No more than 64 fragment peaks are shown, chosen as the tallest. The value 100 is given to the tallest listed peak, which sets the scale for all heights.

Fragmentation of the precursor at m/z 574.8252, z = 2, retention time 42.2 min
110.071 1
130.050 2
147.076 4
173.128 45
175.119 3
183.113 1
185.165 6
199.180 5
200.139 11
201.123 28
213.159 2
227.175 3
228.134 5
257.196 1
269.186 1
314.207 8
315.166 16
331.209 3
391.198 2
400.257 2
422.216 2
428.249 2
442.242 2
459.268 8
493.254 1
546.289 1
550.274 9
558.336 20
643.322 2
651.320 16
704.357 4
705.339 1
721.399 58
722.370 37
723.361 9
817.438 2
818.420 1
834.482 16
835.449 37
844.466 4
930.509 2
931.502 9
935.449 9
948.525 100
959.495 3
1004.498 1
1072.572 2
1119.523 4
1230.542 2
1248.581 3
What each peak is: 948.525: y9, 173.128: a2, 835.449: y8, 201.123: b2, 651.320: y6, 550.274: y5, 931.502: y9-NH3, 314.207: b3, 185.165: internal-VI-CO, 199.180: internal-II-CO, 175.119: y1, 227.175: internal-II, 213.159: internal-VI, 422.216: y3, 817.438: y8-H2O, 930.509: y9-H2O, 705.339: y7-NH3, 183.113: b2-H2O, 493.254: y4, 818.420: y8-NH3
Sequence: TVIIATGAGW[Trp->Kynurenin]R
Match confidence: strong
Modified residues: oxidation to kynurenine on W10
Molecular formula: C51H85N15O15
Monoisotopic mass: 1147.6350 Da
Intensity explained: 54%
Bonds covered: 7 of 10
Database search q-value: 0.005
Protein match: Alkyl hydroperoxide reductase subunit F (ahpF, P66012)
Location: 307-317
Measured neutral mass: 1147.636 Da
Residues the ladder does not order: T1-V2, I4-A5, G9-W10

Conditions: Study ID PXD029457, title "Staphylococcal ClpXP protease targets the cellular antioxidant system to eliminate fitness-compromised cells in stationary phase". The sample under study is from Staphylococcus aureus. The study asks how Staphylococcus aureus maintains population fitness in stationary phase after growth with excess glucose, proposing that acetate-induced protein damage triggers ClpXP-dependent cell death by degrading antioxidant capacity. Proteomes of a clpP mutant and wild type were compared in stationary phase, with three biological replicates per group. The digest was prepared with trypsin. Source instrument: Orbitrap Fusion Lumos.